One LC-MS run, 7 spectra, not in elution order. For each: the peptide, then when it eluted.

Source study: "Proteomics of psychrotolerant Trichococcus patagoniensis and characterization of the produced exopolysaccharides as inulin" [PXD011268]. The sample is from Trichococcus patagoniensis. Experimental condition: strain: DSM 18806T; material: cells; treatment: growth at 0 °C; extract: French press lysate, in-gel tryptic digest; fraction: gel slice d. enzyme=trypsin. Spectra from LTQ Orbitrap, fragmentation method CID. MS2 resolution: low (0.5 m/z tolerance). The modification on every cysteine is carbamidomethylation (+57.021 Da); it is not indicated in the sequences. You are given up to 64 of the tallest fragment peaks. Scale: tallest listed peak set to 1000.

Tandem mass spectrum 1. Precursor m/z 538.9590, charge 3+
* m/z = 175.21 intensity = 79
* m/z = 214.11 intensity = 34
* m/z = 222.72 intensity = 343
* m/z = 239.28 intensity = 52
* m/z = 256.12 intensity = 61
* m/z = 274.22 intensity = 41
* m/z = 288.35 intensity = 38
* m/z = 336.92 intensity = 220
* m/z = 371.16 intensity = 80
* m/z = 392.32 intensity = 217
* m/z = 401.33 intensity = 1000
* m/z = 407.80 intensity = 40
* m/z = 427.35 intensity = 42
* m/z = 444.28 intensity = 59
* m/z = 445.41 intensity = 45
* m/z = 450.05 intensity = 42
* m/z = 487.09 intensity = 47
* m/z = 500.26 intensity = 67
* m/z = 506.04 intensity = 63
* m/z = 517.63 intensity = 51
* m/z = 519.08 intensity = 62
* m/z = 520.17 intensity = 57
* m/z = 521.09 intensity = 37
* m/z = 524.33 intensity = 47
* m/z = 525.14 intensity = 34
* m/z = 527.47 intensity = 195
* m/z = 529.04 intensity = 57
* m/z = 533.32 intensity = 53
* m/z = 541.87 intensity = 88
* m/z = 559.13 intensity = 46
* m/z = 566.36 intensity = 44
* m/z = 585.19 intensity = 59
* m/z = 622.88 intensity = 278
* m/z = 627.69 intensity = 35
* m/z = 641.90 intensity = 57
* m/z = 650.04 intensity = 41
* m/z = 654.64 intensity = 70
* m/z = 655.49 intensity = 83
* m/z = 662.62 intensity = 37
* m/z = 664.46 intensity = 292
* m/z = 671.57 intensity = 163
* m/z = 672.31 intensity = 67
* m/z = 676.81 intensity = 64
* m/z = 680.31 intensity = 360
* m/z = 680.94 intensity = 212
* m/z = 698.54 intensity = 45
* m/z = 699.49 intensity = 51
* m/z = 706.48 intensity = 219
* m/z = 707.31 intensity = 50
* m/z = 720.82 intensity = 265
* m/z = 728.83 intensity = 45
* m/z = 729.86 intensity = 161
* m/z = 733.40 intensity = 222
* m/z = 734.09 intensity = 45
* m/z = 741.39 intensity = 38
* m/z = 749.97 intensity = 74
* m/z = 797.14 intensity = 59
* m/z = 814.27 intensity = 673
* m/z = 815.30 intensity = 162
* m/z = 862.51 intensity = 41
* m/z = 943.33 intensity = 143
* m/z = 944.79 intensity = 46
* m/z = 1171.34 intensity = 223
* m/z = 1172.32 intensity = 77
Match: VRDLTNDELDRIR (confident)
Fragment ions:
175.21	y1
222.72	y3^2+
256.12	b2
336.92	y5^2+
371.16	b3
392.32	y6-18^2+
401.33	y6^2+
407.80	b7^2+
444.28	y3
559.13	y4
566.36	y9^2+
585.19	b5
622.88	y10^2+
655.49	b11-18^2+ or y5-17
664.46	b11^2+
672.31	y5
680.31	y11^2+
720.82	b12^2+
814.27	b7
815.30	b7 iso1
943.33	b8
1171.34	b10
1172.32	b10 iso1
Recorded at 22.9 min

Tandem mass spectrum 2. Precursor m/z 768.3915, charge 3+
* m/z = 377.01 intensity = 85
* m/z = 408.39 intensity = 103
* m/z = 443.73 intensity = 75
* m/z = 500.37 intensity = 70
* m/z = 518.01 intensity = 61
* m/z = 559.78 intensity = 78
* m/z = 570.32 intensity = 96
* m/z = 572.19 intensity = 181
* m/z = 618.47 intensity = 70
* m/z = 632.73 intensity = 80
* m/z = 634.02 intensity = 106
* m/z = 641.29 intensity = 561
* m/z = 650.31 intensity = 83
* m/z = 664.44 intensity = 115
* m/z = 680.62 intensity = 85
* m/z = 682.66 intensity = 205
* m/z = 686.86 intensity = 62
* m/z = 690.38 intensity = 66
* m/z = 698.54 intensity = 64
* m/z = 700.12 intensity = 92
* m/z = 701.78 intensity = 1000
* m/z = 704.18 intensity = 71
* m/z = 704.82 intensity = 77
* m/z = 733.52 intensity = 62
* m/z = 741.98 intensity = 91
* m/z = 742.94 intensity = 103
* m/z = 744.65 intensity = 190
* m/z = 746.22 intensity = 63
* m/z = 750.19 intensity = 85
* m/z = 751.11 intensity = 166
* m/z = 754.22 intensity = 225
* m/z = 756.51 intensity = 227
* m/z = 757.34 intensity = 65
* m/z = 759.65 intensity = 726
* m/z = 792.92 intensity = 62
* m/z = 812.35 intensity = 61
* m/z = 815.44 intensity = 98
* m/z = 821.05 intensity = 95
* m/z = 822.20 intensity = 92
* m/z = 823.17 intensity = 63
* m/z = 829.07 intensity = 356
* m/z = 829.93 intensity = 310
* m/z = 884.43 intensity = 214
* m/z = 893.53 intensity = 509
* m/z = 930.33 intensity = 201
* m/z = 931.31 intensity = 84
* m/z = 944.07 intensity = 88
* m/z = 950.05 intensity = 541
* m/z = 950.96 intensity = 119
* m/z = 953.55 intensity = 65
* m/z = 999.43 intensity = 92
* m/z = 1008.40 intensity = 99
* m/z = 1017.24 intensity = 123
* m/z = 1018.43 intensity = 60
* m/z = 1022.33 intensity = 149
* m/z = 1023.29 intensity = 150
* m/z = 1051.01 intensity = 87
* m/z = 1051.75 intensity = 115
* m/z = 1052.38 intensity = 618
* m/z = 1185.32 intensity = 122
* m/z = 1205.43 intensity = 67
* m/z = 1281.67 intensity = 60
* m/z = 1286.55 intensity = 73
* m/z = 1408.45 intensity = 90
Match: AEGFIKNFDYTSDDKQGVIR (confident)
Fragment ions:
377.01	a4
408.39	y7^2+
518.01	b5
559.78	y10^2+
572.19	y5
641.29	y11^2+
682.66	y17^3+
701.78	y18^3+
744.65	b13^2+ or y19^3+
815.44	y7
829.07	y14^2+
884.43	y15-18^2+
893.53	y15^2+
930.33	y8
931.31	y8 iso1
950.05	y16^2+
999.43	y9-18 or b18-18^2+
1008.40	b18^2+
1022.33	b9
1023.29	y17^2+
1052.38	y18^2+
1185.32	b10
1281.67	y11
1286.55	b11
Recorded at 30.9 min

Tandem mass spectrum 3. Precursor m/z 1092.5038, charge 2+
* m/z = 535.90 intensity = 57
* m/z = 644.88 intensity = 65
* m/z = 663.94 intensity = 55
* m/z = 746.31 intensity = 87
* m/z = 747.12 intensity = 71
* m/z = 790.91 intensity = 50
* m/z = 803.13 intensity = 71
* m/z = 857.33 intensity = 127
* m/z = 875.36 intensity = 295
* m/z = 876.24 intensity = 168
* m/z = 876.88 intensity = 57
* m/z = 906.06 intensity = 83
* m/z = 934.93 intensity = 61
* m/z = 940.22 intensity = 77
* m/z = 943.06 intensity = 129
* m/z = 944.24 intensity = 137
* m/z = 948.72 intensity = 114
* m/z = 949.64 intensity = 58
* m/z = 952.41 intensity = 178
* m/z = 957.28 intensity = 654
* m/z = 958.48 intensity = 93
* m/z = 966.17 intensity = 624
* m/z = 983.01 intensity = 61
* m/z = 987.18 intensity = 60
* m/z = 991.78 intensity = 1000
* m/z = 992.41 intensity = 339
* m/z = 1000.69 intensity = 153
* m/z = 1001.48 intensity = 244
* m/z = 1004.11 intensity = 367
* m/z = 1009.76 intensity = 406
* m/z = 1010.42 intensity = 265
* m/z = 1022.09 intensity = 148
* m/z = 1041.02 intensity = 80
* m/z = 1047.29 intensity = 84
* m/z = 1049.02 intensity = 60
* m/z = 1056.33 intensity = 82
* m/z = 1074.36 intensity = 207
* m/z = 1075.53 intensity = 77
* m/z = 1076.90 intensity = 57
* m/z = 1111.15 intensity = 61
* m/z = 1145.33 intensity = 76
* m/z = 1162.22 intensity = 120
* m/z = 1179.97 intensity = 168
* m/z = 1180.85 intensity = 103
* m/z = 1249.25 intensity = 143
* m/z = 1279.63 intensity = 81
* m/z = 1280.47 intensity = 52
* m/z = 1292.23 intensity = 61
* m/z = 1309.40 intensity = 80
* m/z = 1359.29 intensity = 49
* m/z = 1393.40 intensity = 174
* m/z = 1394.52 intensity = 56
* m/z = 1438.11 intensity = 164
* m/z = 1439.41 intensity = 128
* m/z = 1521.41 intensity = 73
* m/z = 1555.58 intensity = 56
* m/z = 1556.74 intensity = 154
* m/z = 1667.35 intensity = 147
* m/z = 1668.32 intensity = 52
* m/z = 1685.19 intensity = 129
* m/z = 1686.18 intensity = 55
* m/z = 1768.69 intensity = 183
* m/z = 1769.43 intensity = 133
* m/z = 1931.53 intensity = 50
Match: SNPEAEYNVSAFETKTYSF (confident)
Fragment ions:
644.88	y5
746.31	y6
790.91	b7
875.36	y7
876.24	y7 iso1
943.06	y16^2+
957.28	b17-18^2+
966.17	b17^2+
987.18	b9-17
991.78	y17^2+
1004.11	b9
1009.76	b18^2+
1022.09	y8
1049.02	y18^2+
1145.33	b11-17
1162.22	b11
1279.63	y11
1280.47	y11 iso1
1292.23	b12-17
1309.40	b12
1393.40	y12
1394.52	y12 iso1
1521.41	b14-18
1556.74	y13
1667.35	b15
1668.32	b15 iso1
1768.69	b16
1931.53	b17
Recorded at 39.1 min

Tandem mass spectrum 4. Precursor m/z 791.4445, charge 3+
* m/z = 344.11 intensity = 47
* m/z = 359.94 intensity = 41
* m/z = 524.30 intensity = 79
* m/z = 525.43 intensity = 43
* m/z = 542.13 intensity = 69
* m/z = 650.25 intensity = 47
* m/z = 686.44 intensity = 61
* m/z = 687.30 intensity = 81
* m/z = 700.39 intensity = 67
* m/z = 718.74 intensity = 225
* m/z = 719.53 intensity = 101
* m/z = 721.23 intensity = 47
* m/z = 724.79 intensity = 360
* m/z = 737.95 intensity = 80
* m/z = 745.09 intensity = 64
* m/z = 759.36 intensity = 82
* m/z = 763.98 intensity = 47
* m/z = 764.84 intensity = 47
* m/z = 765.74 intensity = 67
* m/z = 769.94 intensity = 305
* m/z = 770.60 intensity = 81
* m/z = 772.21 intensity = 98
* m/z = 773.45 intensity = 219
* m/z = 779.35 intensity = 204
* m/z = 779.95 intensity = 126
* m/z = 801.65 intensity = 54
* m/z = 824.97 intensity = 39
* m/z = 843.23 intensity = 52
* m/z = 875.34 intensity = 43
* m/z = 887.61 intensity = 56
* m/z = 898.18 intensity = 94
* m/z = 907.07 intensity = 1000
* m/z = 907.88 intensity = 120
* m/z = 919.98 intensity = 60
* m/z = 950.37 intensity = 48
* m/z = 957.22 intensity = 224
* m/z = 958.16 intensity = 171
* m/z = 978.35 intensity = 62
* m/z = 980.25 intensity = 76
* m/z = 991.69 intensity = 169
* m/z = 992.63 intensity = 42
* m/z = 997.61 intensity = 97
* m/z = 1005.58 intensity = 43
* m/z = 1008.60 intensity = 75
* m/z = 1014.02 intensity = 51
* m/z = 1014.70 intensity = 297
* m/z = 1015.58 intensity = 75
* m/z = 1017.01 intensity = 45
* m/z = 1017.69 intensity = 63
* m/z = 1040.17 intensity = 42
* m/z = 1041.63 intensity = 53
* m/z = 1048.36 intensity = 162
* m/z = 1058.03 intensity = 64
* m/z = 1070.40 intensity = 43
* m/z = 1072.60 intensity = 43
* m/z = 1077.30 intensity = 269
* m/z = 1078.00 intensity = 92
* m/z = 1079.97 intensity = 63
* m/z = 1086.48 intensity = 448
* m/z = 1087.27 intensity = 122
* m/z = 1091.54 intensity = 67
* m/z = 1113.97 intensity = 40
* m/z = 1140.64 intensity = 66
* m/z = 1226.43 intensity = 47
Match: SLGSNTPINM[+15.9949]VRATIDGLKQLK (confident)
Fragment ions:
542.13	b6-18
686.44	y6
724.79	y20^3+
745.09	y13^2+
769.94	b8
907.07	y16^2+
957.22	y17^2+
997.61	y9-18
1014.70	y18^2+
1058.03	y19^2+
1078.00	y20-17^2+ or y20-18^2+
1086.48	y10
Recorded at 41.9 min

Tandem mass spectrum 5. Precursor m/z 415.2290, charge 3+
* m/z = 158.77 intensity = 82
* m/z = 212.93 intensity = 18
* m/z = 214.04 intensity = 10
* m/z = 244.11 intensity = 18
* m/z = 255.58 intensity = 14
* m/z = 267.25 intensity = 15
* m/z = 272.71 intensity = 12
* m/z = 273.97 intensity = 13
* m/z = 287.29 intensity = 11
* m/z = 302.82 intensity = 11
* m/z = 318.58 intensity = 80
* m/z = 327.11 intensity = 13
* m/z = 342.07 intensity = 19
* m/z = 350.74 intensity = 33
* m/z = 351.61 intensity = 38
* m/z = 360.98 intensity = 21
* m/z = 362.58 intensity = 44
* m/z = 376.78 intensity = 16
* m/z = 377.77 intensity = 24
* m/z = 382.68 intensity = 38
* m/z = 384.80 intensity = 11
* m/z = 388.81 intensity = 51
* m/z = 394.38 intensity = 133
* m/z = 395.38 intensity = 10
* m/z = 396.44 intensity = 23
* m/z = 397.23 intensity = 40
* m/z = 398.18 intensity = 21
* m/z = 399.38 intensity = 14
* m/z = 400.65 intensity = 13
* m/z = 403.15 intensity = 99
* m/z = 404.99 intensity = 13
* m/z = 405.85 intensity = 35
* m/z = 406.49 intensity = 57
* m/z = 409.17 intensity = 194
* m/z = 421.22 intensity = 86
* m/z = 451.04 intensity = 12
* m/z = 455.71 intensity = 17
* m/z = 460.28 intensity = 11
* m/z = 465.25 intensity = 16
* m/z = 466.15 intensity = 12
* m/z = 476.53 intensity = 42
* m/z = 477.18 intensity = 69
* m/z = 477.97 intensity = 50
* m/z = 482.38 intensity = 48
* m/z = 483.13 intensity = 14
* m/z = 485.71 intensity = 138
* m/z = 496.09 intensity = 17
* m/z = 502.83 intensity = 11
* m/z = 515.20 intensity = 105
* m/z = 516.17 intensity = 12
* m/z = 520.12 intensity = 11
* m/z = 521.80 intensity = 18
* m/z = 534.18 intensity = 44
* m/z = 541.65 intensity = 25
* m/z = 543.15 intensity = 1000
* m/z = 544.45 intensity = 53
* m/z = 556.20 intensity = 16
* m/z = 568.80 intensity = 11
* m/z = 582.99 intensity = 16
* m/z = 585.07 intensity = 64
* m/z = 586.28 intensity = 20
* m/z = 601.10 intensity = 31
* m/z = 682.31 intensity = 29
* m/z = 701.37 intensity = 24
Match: GTDESPIIKQR (confident)
Fragment ions:
350.74	b7^2+
377.77	y6^2+
403.15	b4
409.17	prec-18^3+
421.22	y7^2+
485.71	y8^2+
543.15	y9^2+
544.45	y4
682.31	b7-18
Recorded at 13.8 min

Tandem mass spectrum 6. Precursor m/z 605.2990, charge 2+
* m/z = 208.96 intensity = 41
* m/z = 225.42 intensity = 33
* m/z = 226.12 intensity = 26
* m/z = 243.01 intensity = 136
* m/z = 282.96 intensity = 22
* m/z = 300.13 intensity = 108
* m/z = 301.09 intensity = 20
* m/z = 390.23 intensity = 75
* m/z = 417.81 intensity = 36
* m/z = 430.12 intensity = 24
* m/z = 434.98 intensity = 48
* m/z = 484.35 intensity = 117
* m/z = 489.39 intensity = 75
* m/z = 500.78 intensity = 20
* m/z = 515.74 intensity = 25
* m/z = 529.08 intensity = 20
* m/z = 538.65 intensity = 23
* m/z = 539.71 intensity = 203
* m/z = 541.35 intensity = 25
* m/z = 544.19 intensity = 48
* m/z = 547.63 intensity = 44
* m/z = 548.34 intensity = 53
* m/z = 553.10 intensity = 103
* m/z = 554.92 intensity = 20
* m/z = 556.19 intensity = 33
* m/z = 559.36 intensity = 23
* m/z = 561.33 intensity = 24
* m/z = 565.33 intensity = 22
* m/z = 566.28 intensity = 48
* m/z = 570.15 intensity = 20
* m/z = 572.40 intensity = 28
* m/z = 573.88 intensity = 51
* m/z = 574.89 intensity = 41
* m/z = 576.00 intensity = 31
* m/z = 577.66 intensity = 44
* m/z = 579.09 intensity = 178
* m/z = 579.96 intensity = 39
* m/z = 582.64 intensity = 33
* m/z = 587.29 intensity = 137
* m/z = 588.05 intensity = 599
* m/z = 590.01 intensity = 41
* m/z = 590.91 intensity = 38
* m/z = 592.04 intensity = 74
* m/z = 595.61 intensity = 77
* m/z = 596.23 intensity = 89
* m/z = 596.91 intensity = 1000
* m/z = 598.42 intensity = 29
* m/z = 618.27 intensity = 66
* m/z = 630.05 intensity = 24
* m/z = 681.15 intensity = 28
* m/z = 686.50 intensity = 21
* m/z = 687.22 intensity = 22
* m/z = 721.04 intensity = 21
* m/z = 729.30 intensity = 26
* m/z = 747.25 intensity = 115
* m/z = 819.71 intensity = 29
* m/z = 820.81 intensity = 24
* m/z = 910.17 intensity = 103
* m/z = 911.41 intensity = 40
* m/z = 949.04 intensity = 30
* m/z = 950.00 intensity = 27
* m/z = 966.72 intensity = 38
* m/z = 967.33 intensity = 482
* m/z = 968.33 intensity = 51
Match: NQGYEEVSKR (confident)
Fragment ions:
226.12	b2-17
243.01	b2
282.96	b3-17
300.13	b3
390.23	y3
484.35	y8^2+
489.39	y4
592.04	b5
596.23	prec-18^2+
618.27	y5
721.04	b6
729.30	y6-18
747.25	y6
910.17	y7
967.33	y8
968.33	y8 iso1
Recorded at 9.9 min

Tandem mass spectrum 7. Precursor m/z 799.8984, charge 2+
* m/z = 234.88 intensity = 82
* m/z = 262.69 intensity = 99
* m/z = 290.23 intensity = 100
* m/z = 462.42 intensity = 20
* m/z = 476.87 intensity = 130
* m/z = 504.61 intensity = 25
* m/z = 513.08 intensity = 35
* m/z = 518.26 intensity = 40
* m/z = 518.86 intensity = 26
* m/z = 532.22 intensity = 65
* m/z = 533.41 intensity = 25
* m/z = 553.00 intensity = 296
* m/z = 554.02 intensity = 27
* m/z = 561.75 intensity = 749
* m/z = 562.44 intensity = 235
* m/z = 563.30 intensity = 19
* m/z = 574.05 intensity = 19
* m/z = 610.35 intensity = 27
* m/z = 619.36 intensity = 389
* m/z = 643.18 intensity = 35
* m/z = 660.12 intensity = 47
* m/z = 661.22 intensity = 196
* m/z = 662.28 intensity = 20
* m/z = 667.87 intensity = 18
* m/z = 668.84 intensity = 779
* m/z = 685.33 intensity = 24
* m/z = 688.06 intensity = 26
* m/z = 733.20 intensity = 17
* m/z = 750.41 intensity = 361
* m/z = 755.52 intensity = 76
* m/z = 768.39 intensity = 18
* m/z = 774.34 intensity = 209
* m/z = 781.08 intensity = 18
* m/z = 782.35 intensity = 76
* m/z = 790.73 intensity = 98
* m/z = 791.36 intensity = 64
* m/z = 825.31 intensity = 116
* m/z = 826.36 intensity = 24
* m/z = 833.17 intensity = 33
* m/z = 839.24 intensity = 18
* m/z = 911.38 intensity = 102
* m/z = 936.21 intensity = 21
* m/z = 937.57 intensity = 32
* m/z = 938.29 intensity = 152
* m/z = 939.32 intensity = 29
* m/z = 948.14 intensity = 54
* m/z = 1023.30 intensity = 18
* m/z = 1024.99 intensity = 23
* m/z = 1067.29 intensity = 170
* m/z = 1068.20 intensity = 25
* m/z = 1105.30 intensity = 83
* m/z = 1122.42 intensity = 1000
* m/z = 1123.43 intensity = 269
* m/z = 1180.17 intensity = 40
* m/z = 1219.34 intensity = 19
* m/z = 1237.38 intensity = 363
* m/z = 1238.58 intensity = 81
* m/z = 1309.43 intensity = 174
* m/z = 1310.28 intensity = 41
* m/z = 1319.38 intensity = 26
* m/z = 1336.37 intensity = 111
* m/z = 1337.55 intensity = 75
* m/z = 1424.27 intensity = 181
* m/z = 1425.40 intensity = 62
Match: VYVDPNHIELEDR (confident)
Fragment ions:
234.88	a2
262.69	b2
290.23	y2
476.87	b4
513.08	y8^2+
532.22	y4
533.41	y4 iso1
561.75	y9^2+
574.05	b5
619.36	y10^2+
643.18	y5-18
661.22	y5
662.28	y5 iso1
668.84	y11^2+
688.06	b6
750.41	y12^2+
774.34	y6
790.73	prec-18^2+
825.31	b7
826.36	b7 iso1
911.38	y7
938.29	b8
939.32	b8 iso1
1067.29	b9
1068.20	b9 iso1
1105.30	y9-17
1122.42	y9
1123.43	y9 iso1
1219.34	y10-18
1237.38	y10
1238.58	y10 iso1
1309.43	b11
1310.28	b11 iso1
1319.38	y11-17
1336.37	y11
1337.55	y11 iso1
1424.27	b12
1425.40	b12 iso1
Recorded at 25.9 min